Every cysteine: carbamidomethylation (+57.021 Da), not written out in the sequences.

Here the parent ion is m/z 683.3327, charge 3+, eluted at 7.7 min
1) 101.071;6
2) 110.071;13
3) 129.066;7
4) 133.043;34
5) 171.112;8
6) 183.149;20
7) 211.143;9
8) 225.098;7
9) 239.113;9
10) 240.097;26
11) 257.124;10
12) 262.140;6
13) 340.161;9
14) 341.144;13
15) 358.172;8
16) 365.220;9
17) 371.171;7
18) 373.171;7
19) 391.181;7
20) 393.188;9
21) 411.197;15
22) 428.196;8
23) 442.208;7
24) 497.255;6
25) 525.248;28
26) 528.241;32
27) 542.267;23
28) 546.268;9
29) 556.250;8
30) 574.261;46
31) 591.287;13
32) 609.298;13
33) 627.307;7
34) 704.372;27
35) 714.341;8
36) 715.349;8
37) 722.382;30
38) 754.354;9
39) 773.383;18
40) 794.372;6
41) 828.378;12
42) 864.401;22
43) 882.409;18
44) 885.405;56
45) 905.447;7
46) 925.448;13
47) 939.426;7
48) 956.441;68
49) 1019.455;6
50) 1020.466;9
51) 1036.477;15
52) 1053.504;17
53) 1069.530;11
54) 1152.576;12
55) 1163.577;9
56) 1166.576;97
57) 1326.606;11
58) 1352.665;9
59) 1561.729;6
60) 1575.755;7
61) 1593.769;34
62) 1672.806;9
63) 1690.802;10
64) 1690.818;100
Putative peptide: QQTPPGLCPLAGNSVHEDK
Confidence: 99%
Modifications: only the fixed ones
Molecular formula: C86H138N26O30S
Calculated monoisotopic mass: 2046.9793 Da
Intensity explained: 75%
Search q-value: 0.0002
Neutral mass: 2046.976 Da
Order not shown by the fragments: P5-G6, D18-K19
Peak labels: a1 at 101.07, immonium H at 110.07, AG internal at 129.07, immonium C(cam) at 133.04, GL internal at 171.11, PL-CO internal at 183.15, PL internal at 211.14, b2-H2O at 239.11, b2-NH3 at 240.10, b2 at 257.12, y2 at 262.14, b3-H2O at 340.16, b3-NH3 at 341.14, b3 at 358.17, PPGL internal at 365.22, LCP internal at 371.17, y3-H2O at 373.17, y3 at 391.18, PGLC internal at 428.20, CPLA internal at 442.21, PPGLC internal at 525.25, y4 at 528.24, b6-H2O at 591.29, b6 at 609.30, y5 at 627.31, b7-H2O at 704.37, y6 at 714.34, b7 at 722.38, y7 at 828.38, b8-H2O at 864.40, b8 at 882.41, y8 at 885.41, y9 at 956.44, y10 at 1069.53, b11 at 1163.58, y11 at 1166.58, y12 at 1326.61, y15-H2O at 1575.76, y15 at 1593.77, y16-H2O at 1672.81, y16 at 1690.82

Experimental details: The digestion used trypsin. Mass spectrometer: Orbitrap Fusion Lumos.